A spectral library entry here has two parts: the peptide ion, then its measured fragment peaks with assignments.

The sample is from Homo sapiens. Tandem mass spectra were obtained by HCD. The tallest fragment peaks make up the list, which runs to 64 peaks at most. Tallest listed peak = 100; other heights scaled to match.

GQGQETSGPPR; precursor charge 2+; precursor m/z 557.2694
84.045 8 E-18 immonium
84.081 22
86.097 24
101.071 8 Q immonium
102.055 27 E immonium
110.072 9
127.087 7 GP-28 internal
129.066 17
129.103 34
130.087 4
135.656 3
141.066 8
146.350 4
147.113 18
152.035 3
155.081 23 GP internal
156.078 4
158.093 6 a(2)
169.061 42 b(2)-17
175.119 21 y(1)
183.077 24
186.087 73 b(2)
226.083 15 b(3)-17
243.109 8 b(3)
244.093 7
244.130 4
272.171 9 y(2)
284.125 6
297.119 5
312.120 9
344.661 20
354.145 13 b(4)-17
363.126 5
369.224 21 y(3)
381.142 4
424.708 6
426.161 7
426.246 26 y(4)
462.218 17
465.171 4
513.278 39 y(5)
515.336 7
517.266 100
519.754 6 y(10)-18^2
525.263 6
532.234 6
539.754 19
540.253 28
548.264 6 precursor-18^2
548.754 26 precursor-17^2
614.329 50 y(6)
670.301 21
676.901 5
688.314 60
743.369 45 y(7)
744.359 9
751.336 5
802.353 5
871.423 9 y(8)
911.417 14 y(9)-17
928.449 100 y(9)
Posterior probability: 0.99

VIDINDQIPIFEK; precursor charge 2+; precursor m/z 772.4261
110.072 8
120.081 36 F immonium
130.086 18 y(1)-17
147.113 22 y(1)
161.128 12
175.119 8
183.113 5
183.149 19 IP-28 internal
185.165 92 a(2)
187.144 9
199.071 6
199.180 8
201.123 33 ID-28 internal
211.144 8 IP internal
213.160 33 b(2)
215.140 5
217.082 5
227.175 8
228.134 6 IN internal
229.118 11 ID internal
230.077 6 ND internal
233.165 23 IF-28 internal
258.144 8 y(2)-18
261.159 8 IF internal
328.187 66 b(3)
343.160 10 DIN internal
358.136 20 NDQ internal
358.212 7 PIF internal
413.276 9
423.224 31 y(3)
435.790 6
437.287 6
471.223 8
488.255 5
534.329 7
569.222 6
583.418 7
597.291 6
598.359 38
628.346 6
633.362 100 y(5)
699.330 7
741.841 8
746.437 7 y(6)
874.500 7 y(7)
877.482 7
927.517 9
928.510 21
939.453 6
989.524 8 y(8)
990.541 6 b(9)-18
991.513 27 b(9)-17
992.500 28
1103.567 29 y(9)
1331.664 25 y(11)
1332.680 29
Posterior probability: 0.99

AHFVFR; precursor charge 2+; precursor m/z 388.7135
110.072 18 H immonium
120.081 4 F immonium
129.103 1
136.087 8
138.067 1
148.087 1
158.093 3 y(1)-17
164.082 3
166.062 12
175.119 12 y(1)
181.109 19 a(2)
190.098 2
192.077 22
209.104 53 b(2)
219.149 3 FV-28 internal
247.145 4 FV internal
257.140 4 HF-28 internal
262.156 1
285.135 4 HF internal
305.161 10 y(2)-17
322.188 4 y(2)
338.163 2 b(3)-18
353.196 34 y(5)^2
356.172 7 b(3)
358.187 1
370.999 2
371.195 9
404.232 1 y(3)-17
421.256 21 y(3)
551.299 4 y(4)-17
568.325 100 y(4)
705.385 2 y(5)
Posterior probability: 0.99

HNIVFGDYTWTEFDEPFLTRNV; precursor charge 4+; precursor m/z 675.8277
110.072 39 H immonium
120.081 76 F immonium
129.103 21
130.066 24
136.076 64 Y immonium
147.113 17
159.092 54 W immonium
175.120 25
215.140 13 LT internal
228.134 10 NI internal
231.097 10 TE internal
243.135 11
245.078 12 DE internal
249.161 15
252.110 39 b(2)
272.172 6
276.167 15
277.156 12
312.193 14
317.190 28
320.124 12 FGD internal
347.184 22 b(3)-18
354.167 11
365.195 52 b(3)
389.252 23
423.754 25 y(7)^2
435.238 6
464.263 83 b(4)
479.271 18 y(8)-18^2
488.273 57 y(8)^2
524.249 13 b(9)^2
536.320 33
545.789 10 y(9)^2
546.280 16
611.332 31 b(5)
619.322 44 y(10)^2
633.374 95
642.360 12
668.351 14 b(6)
683.843 48 y(11)^2
685.893 16
704.869 8
705.381 20
734.366 100 y(12)^2
752.432 28
762.413 25
768.432 20
777.459 18
778.446 12
783.379 50 b(7)
827.406 48 y(13)^2
857.463 12
877.001 10
877.443 29
878.440 29
878.927 17
892.470 11
914.513 18
946.436 20 b(8)
949.492 17
962.550 11
1024.514 16
1029.480 20 b(9)-18
1047.497 19 b(9)
Posterior probability: 0.99

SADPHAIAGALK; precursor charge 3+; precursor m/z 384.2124
110.072 17 H immonium
112.574 1
128.427 2
129.102 11 y(1)-18
130.086 13 y(1)-17
131.072 4
131.082 100 a(2)
147.113 18 y(1)
157.134 2
159.077 39 b(2)
166.061 11
207.124 4 PH-28 internal
209.104 9 HA internal
235.119 52 PH internal
260.197 4 y(2)
274.103 20 b(3)
285.192 2
306.155 4 PHA internal
313.189 2 AIAG internal
388.255 5 y(4)
390.739 9 y(8)^2
406.189 3
419.244 3
439.267 13 y(9)^2
459.292 15 y(5)
460.129 2
466.016 2
497.306 3
522.292 3
572.374 15 y(6)
618.334 3
643.415 49 y(7)
780.472 4 y(8)
791.159 3
824.161 3
836.557 3
976.398 3
Posterior probability: 0.99